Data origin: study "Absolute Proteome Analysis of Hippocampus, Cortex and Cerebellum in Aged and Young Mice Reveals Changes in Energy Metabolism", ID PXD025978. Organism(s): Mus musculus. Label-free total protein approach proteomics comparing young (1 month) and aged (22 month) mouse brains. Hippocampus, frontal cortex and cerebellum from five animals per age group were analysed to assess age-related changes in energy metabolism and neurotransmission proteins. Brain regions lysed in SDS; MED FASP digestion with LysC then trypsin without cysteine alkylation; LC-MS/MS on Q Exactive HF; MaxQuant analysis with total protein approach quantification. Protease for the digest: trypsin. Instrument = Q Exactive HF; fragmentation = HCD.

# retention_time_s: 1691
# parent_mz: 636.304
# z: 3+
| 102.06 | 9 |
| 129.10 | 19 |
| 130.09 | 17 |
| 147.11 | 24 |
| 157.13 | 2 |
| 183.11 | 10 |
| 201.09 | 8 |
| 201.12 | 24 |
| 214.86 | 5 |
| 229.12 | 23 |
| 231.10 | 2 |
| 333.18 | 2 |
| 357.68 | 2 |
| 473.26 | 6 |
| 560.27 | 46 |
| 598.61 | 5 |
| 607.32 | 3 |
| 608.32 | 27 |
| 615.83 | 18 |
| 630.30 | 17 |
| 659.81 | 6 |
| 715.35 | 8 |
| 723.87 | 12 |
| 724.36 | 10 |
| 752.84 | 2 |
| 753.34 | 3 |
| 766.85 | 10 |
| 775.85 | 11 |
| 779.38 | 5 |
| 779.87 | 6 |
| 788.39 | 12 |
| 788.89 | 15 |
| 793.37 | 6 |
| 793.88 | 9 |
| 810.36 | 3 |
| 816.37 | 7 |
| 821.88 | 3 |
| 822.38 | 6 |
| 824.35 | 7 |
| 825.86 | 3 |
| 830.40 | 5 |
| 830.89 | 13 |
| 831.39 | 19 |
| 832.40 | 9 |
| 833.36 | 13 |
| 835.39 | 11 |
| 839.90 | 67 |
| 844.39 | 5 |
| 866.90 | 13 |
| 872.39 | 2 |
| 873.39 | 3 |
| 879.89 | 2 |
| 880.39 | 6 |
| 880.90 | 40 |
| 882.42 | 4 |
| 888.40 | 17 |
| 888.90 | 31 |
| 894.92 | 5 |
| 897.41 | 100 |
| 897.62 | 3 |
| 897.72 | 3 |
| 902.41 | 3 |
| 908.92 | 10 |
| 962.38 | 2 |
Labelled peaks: 102.06: imm. E, 129.10: y1-H2O+, 130.09: y1-NH3+, 147.11: y1+, 201.12: a2+, 229.12: b2+, 231.10: int(ET), 333.18: y3+, 473.26: y8++, 560.27: y14+++, 598.61: y15+++, 607.32: y10-NH3++, 615.83: y10++, 630.30: p-H2O+++, 659.81: b11++, 715.35: y12-NH3++, 723.87: y12++, 779.38: y13-H2O++, 779.87: y13-NH3++, 788.39: y13++, 788.89: y13++ iso1, 816.37: b14++, 830.89: y14-H2O++, 831.39: y14-NH3++, 839.90: y14++, 872.39: b15-NH3++, 880.90: b15++, 888.40: y15-H2O++, 888.90: y15-NH3++, 897.41: y15++, 962.38: b8+
Top candidate: LDCETDREISRQQGEK
Match probability: 99%
Mods: none; Chemical formula: C75H127N25O31S; Calculated monoisotopic mass: 1905.8851 Da; Share of listed intensity explained: 72%; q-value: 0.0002; Observed mass: 1905.890 Da; Residues whose order the peaks leave open: T5-D6, R7-E8, I9-R11